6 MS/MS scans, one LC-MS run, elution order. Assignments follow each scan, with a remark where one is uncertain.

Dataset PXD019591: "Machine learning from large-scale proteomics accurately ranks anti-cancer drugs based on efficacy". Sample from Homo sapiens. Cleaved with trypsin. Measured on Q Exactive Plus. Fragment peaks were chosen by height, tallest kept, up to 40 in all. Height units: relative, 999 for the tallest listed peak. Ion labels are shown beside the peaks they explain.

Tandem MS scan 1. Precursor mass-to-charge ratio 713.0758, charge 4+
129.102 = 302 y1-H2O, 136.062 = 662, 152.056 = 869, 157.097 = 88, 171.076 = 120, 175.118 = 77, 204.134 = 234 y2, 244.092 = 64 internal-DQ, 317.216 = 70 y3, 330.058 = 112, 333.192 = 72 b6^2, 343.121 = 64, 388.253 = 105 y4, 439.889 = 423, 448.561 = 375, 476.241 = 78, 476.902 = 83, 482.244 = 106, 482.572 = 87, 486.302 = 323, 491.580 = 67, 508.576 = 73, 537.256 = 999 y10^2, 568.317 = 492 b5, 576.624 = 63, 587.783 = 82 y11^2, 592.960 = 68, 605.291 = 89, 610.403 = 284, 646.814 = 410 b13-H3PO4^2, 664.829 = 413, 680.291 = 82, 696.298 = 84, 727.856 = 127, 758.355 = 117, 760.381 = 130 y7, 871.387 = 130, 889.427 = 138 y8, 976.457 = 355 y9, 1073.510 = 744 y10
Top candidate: DRAPKPPTDGSTS(+79.97)PTSTPSEDQEALGK (0.55) or DRAPKPPTDGS(+79.97)TSPTSTPSEDQEALGK (0.15) or DRAPKPPT(+79.97)DGSTSPTSTPSEDQEALGK (0.10) or DRAPKPPTDGST(+79.97)SPTSTPSEDQEALGK (0.05)
These differ only in where the modification sits.

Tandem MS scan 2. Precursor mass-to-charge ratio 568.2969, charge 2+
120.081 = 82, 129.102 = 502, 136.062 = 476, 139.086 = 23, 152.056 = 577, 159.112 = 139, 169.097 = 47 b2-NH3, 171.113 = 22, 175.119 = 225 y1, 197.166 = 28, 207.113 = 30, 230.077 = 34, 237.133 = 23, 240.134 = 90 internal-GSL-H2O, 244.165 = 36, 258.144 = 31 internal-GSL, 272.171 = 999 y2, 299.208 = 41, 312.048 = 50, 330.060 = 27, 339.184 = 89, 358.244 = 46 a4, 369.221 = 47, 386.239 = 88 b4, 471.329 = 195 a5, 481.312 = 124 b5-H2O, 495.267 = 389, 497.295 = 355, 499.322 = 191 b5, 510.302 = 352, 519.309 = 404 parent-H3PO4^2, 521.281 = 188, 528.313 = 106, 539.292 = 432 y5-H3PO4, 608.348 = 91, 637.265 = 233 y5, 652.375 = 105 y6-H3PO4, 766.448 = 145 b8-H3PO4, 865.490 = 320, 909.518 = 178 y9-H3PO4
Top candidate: KGSLLPTS(+79.97)PR (0.95)
Calculated monoisotopic mass: 1134.5798 Da
Explained intensity: 47%

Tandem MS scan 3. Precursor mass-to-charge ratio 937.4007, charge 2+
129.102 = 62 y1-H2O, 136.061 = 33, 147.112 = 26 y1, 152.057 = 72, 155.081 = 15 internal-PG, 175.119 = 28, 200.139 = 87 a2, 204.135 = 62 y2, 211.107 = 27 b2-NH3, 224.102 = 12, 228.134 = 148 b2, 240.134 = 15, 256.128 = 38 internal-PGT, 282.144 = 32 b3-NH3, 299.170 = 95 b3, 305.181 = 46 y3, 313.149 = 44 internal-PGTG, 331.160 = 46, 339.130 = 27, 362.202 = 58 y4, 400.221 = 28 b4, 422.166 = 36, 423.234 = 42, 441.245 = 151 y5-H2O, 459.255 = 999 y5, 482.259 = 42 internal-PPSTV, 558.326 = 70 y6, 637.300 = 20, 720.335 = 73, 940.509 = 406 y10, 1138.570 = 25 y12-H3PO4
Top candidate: NLATS(+79.97)ADT(+79.97)PPSTVPGTGK (0.90) or NLAT(+79.97)SADT(+79.97)PPSTVPGTGK (0.05)
These differ only in where the modification sits.
Calculated monoisotopic mass: 1872.7908 Da
Explained intensity: 86%

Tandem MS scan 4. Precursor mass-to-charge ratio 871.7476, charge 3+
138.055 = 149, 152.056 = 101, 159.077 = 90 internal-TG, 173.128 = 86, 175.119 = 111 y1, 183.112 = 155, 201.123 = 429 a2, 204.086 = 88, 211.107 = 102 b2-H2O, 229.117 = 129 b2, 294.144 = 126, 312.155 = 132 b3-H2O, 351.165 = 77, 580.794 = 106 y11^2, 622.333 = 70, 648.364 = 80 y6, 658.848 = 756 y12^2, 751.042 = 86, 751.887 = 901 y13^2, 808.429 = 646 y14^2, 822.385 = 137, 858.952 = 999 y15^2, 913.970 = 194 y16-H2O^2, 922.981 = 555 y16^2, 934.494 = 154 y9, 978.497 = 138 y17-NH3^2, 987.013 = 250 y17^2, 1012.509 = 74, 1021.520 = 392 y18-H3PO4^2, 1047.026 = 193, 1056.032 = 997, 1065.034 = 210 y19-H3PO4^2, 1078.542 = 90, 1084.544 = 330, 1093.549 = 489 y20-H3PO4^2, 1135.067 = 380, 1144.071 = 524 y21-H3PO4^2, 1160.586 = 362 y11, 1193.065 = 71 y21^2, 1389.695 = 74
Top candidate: EVTGSS(+79.97)QQTLWRPEGTQSTATLR (0.95)
Calculated monoisotopic mass: 2612.2232 Da
Explained intensity: 71%

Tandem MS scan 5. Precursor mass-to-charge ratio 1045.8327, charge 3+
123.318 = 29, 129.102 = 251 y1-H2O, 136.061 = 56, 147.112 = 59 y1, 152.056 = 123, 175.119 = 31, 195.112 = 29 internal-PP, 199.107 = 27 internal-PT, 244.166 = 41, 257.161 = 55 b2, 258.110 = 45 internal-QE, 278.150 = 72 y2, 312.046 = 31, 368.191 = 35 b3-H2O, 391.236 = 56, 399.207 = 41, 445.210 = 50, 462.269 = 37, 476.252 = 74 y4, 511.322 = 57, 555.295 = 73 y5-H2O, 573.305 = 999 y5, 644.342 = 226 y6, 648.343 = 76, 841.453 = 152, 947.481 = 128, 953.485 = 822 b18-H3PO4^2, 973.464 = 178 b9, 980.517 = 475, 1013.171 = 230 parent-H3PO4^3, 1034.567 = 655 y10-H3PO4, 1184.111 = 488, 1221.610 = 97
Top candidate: KQELANSSDATLPDRPLS(+79.97)PPLT(+79.97)APPTMK (0.80) or KQELANSSDAT(+79.97)LPDRPLSPPLT(+79.97)APPTMK (0.05)
These differ only in where the modification sits.

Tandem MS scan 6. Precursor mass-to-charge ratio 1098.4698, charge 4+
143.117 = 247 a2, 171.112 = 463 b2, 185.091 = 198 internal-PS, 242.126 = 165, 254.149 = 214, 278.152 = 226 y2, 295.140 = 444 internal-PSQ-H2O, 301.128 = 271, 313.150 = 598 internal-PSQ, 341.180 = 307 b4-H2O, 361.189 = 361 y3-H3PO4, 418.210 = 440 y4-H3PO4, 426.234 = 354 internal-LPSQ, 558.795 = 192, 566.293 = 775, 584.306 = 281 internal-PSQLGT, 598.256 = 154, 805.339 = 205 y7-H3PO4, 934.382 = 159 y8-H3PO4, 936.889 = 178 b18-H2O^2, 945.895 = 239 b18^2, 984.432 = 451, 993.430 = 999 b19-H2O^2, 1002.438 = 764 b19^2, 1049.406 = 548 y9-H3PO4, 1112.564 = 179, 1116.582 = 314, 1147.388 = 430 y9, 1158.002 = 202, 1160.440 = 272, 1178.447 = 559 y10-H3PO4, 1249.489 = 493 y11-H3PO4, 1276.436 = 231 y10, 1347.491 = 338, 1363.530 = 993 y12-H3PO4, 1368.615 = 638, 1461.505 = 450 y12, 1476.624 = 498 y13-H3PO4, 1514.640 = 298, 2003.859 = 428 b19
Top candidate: VASTMTDGANTMIEHDDTLPSQLGTMVINAEDEEEEGT(+79.97)MK (0.90)
Calculated monoisotopic mass: 4389.8522 Da
Explained intensity: 71%